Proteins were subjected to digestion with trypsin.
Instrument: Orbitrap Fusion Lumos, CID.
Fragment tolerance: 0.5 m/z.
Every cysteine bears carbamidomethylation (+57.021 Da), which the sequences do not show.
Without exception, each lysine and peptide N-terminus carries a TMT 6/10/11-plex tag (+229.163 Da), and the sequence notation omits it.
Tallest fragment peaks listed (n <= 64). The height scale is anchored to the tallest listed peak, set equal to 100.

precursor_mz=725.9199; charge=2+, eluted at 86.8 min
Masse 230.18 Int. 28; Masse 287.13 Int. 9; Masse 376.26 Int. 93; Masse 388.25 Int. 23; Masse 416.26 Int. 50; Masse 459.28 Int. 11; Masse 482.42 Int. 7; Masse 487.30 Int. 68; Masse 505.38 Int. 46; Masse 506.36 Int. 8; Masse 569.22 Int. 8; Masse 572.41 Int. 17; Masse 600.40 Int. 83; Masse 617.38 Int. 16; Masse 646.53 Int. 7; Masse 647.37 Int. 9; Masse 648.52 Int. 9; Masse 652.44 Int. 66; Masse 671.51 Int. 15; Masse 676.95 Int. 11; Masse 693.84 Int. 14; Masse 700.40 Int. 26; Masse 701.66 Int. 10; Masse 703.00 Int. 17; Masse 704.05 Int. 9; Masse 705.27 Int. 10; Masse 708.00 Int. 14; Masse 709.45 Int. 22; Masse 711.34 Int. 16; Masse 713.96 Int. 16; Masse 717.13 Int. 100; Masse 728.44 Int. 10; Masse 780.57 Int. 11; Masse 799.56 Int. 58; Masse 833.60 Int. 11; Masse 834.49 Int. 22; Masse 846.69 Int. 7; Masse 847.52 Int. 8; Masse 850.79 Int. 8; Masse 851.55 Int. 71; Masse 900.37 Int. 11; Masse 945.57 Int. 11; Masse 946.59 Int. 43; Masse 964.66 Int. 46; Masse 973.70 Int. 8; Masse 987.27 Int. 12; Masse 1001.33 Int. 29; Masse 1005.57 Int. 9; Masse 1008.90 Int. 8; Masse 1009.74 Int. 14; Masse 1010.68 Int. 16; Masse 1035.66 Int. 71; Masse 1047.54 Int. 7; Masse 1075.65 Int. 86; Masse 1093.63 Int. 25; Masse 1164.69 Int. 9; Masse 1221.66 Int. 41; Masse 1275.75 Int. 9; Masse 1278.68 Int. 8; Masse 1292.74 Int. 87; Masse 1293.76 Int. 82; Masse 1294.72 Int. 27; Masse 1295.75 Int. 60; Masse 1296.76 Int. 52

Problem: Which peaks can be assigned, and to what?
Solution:
b1 287.13
y1 376.26
a2 388.25
b2 416.26
a3 459.28
b3 487.30
y2 505.38
y2 isotope 506.36
a4 572.41
b4 600.40
y3 652.44
prec-H2O++ 717.13
b5 728.44
b6 799.56
y5-NH3 834.49
y5 851.55
b7 946.59
y6 964.66
y7 1035.66
a8 1047.54
b8 1075.65
y8 1164.69

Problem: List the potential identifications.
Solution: {"GEALQAFEK": 0.99}

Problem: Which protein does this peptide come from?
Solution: Microtubule-associated protein 9 (MAP9, Q49MG5), residues 510 to 518.